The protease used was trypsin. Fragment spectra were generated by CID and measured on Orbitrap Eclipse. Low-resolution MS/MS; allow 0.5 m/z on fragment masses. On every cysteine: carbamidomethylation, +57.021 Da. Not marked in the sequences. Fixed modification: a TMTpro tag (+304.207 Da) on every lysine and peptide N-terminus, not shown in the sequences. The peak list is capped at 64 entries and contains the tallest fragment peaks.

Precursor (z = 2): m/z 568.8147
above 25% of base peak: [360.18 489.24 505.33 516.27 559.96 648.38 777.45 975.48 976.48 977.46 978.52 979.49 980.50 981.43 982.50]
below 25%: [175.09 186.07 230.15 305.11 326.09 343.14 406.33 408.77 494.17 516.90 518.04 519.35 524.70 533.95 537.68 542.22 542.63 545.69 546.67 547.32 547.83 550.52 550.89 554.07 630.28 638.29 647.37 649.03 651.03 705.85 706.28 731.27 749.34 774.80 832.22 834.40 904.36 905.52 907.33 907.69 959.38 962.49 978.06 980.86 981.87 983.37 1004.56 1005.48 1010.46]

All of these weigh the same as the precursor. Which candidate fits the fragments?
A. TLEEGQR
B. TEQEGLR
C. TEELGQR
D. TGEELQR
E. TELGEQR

A fits best. A count of matched b and y ions gives 10 for A, 4 for B, 7 for C, 6 for D and 8 for E.

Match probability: 99%
Fragment annotation: y1 +R (175.09) | y3 +GQ (360.18) | y4 +E (489.24) | y6 +LE (731.27) | b1 +T (406.33) | b2 +L (519.35) | b3 +E (648.38) | b4 +E (777.45) | b5 +G (834.40) | b6 +Q (962.49) | y3-17 (343.14) | b3-18 (630.28) | prec-18^2+ (559.96)